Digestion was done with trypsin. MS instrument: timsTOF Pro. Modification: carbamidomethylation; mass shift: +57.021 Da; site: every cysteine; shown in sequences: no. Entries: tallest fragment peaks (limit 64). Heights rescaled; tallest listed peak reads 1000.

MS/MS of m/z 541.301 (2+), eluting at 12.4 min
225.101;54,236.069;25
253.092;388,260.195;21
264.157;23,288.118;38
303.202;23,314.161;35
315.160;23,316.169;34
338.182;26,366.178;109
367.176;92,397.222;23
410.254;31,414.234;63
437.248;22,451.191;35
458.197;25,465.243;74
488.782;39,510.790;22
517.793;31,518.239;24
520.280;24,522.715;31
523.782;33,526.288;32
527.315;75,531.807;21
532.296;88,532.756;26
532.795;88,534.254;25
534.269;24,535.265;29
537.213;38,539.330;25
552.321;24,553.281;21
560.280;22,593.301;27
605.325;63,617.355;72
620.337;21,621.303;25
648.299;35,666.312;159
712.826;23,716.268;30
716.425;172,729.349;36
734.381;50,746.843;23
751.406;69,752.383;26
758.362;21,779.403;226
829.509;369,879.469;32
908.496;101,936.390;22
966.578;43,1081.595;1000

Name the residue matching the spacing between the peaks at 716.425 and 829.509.
The two peaks differ by 113.084; this matches leucine or isoleucine (L/I), residue mass 113.084.

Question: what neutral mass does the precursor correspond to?
Neutral mass = 2 × (m/z − 1.00728) = 1080.587 Da.

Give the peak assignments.
ion	m/z
y3+ +VGK	303.202
y6+ +SNL	617.355
y7+ +V	716.425
y8+ +L	829.509
y9+ +H	966.578
b2+ +DH	253.092
b3+ +L	366.178
b4+ +V	465.243
b6+ +SN	666.312
b7+ +L	779.403
b5-H2O+	534.269
b6-H2O+	648.299
a2+	225.101
a3+	338.182
a4+	437.248
a7+	751.406
precursor-H2O++	532.296
precursor-NH3++	532.795
precursor+	1081.595
int(LVSN)	414.234

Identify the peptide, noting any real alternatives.
DHLVSNLVGK
Conf.: 99%

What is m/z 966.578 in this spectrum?
The peak at m/z 966.578 comes from y9+, that is, the last 9 residues (HLVSNLVGK), charge 1+.

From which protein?
Chromatin structure-remodeling complex subunit RSC2 (RSC2, Q06488), residues 477 to 486.

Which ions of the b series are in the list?
b2, b3, b4, b6 and b7.